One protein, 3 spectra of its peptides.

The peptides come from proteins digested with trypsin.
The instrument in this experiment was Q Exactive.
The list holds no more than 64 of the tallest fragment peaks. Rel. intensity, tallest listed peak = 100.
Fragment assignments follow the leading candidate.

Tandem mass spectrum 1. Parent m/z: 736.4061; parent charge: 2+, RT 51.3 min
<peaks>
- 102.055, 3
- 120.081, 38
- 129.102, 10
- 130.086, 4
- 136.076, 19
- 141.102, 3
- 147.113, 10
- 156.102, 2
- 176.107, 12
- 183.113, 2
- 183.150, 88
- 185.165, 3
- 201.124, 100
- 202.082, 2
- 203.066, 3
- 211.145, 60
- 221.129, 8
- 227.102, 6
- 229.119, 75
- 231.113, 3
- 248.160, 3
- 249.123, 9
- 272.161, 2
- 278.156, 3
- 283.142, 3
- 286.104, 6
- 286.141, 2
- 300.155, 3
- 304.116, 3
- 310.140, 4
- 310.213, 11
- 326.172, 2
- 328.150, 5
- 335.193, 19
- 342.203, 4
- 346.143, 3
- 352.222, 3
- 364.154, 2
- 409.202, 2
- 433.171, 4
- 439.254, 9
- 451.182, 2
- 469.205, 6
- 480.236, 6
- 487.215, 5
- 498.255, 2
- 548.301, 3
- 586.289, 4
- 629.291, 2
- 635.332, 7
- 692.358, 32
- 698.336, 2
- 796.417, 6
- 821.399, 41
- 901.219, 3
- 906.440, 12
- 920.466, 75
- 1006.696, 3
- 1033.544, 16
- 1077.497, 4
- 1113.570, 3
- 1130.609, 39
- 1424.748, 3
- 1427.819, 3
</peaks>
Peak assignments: 201.124 a2, 183.150 internal LP-28, 229.119 b2, 920.466 y9, 211.145 internal LP, 821.399 y8, 1130.609 y11, 692.358 y7, 335.193 y3, 1033.544 y10, 310.213 internal PIV, 147.113 y1, 129.102 y1-18, 439.254 b4, 635.332 y6, 342.203 b3, 130.086 y1-17, 248.160 y2, 1113.570 y11-17, 548.301 y5, 102.055 immonium E, 202.082 internal SN, 286.141 internal VEG
Interpretation: DILPIVEGSNVSTK [0.99]

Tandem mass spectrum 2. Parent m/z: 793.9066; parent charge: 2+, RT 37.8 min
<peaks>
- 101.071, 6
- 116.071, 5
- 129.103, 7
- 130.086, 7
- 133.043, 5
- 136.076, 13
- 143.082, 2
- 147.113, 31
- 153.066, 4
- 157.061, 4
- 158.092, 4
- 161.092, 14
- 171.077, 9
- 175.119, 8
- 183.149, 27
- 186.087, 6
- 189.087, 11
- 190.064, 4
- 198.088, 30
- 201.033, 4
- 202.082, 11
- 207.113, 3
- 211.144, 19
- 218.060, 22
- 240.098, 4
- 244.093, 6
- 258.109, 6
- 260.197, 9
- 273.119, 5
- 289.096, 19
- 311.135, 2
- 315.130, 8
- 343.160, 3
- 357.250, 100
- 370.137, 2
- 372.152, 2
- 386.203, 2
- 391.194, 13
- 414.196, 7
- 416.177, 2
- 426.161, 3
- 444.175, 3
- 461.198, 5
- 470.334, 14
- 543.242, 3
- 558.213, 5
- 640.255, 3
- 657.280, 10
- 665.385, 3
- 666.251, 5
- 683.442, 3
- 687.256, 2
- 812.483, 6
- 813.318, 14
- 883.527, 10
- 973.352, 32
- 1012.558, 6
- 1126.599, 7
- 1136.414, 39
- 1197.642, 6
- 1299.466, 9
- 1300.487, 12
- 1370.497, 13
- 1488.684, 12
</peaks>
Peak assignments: 357.250 y3, 147.113 y1, 470.334 y4, 161.092 a2, 189.087 b2, 883.527 y8, 260.197 y2, 171.077 b2-18, 315.130 internal ANE, 414.196 internal AENV, 130.086 y1-17, 1126.599 y10, 129.103 y1-18, 1012.558 y9, 812.483 y7, 258.109 b3-18, 1197.642 y11, 558.213 b6-17, 273.119 internal SNA, 461.198 b5, 683.442 y6, 444.175 b5-17, 343.160 internal ENV, 372.152 b4-18, 687.256 b7-17
Interpretation: TSSNANEAENVIPIK [0.99]
Likely also present: GC(cam)AYYC(cam)FC(cam)DSER [z=2] - 175.119 y1, 218.060 b2, 289.096 b3, 391.194 y3, 666.251 y5, 813.318 y6, 973.352 y7, 1136.414 y8

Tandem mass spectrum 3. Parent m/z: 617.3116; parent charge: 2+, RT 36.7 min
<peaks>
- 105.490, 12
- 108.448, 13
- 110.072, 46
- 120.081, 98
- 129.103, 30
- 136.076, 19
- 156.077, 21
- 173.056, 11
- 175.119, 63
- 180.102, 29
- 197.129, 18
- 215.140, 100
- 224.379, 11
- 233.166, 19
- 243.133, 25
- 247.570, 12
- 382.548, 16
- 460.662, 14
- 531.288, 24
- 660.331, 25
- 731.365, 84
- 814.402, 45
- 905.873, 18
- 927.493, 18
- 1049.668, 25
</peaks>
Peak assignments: 215.140 a2, 731.365 y6, 175.119 y1, 814.402 y7-64, 660.331 y5, 243.133 b2, 531.288 y4, 927.493 y8-64
Interpretation: EIIM(ox)AEQLDR [0.99]

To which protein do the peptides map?
ATP-dependent protease ATPase subunit HslU (hslU, S5ZW75, Treponema pedis).

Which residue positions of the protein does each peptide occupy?
TSSNANEAENVIPIK (147-161), EIIMAEQLDR (266-275), DILPIVEGSNVSTK (324-337).

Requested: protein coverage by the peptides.
39 of 487 amino acid residues (8%).